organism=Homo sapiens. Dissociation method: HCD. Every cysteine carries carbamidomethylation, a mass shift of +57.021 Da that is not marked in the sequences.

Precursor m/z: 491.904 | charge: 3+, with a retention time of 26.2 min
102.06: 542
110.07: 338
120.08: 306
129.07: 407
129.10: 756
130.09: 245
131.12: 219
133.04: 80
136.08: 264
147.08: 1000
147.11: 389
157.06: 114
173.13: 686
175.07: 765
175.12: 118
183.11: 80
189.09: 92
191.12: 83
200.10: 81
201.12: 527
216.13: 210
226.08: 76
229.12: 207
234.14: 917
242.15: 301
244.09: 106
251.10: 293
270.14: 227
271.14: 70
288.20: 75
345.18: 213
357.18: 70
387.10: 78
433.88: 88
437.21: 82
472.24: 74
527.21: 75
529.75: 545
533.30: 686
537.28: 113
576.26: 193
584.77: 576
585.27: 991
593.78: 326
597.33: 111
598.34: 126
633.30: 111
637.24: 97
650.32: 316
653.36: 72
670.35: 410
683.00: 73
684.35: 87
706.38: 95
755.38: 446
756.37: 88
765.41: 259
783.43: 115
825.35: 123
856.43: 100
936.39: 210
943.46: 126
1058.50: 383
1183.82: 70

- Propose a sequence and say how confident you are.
  SSLQDCLHGIESK
Certainty: very high
Lower-ranked matches: none

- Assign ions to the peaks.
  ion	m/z
E immonium	102.06
H immonium	110.07
y1-H2O	129.10
y1-NH3	130.09
C(cam) immonium	133.04
a2	147.08
y1	147.11
b2-H2O	157.06
int(SL-CO)	173.13
b2	175.07
int(SL-H2O)	183.11
int(SL)	201.12
y2-H2O	216.13
y2	234.14
int(LQ)	242.15
int(QD)	244.09
b3-H2O	270.14
y3-H2O	345.18
int(LQD)	357.18
y11^3+	433.88
int(HGIE)	437.21
y8^2+	472.24
y9^2+	529.75
y5	533.30
y10-H2O^2+	584.77
y10-NH3^2+	585.27
y10^2+	593.78
y11^2+	650.32
y6	670.35
y7	783.43
y8	943.46
y9	1058.50